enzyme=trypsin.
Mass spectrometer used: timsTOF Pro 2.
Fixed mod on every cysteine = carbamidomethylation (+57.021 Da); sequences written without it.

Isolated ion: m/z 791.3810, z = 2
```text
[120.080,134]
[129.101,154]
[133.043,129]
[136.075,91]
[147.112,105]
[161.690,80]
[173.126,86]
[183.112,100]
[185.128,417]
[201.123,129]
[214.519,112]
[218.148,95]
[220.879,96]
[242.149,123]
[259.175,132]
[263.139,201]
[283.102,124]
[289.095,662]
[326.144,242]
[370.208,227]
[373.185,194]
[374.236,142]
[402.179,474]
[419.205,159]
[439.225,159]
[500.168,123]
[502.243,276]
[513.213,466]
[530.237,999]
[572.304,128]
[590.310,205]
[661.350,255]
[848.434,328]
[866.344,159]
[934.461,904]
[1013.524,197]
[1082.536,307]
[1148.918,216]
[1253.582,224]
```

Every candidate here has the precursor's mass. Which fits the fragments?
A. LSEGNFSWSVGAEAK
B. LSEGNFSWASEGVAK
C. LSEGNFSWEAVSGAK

B
b and y ions matched: 5 for A, 7 for B and 5 for C.

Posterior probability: 0.99
Explained peaks: 147.11 is y1, 218.15 is y2, 374.24 is y4, 590.31 is y6, 661.35 is y7, 934.46 is y9, 201.12 is b2, 129.10 is y1-H2O, 572.30 is y6-H2O, 183.11 is b2-H2O, 173.13 is a2, 120.08 is Imm-F